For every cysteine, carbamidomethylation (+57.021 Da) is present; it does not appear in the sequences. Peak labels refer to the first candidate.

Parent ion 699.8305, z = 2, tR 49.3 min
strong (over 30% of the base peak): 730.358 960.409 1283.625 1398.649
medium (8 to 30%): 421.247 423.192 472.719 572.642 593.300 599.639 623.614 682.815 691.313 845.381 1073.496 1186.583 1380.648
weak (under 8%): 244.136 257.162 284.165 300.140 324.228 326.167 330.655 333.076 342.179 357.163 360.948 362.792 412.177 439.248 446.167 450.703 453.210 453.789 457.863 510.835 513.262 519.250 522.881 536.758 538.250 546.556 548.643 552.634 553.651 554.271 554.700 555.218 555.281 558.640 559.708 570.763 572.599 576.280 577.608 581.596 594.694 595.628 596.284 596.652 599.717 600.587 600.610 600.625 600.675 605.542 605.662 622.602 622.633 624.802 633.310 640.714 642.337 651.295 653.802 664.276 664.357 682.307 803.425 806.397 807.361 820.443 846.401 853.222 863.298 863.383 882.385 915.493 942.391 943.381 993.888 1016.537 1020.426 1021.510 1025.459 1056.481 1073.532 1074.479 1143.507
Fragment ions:
y5+: 593.300
y6+: 730.358
y7+: 845.381
y7++: 423.192
y8+: 960.409
y9+: 1073.496
y10+: 1186.583
y11+: 1283.625
b3+: 326.167
b4+: 439.248
b5+: 554.271
b8+: 863.383
y2-NH3+: 257.162
y4-NH3+: 519.250
y5-NH3+: 576.280
y6-NH3++: 357.163
y8-H2O+: 942.391
y8-NH3+: 943.381
y9-NH3+: 1056.481
y11-H2O++: 633.310
b4-H2O+: 421.247
b6-H2O+: 651.295
p-NH3++: 691.313
p+: 1398.649
int PLL: 324.228
Hits:
1) DPLLDDHGDFVR, probability 0.99
Modifications: none
Elemental formula: C61H91N17O21
Theoretical neutral mass: 1397.6575 Da
Explained intensity: 52%
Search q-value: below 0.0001
Species: Bos taurus
Stretches of unproven order: D9-R12

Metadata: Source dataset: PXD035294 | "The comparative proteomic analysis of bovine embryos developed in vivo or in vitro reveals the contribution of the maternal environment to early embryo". Species of origin: Bos taurus. Cleaved with trypsin. Instrument | timsTOF.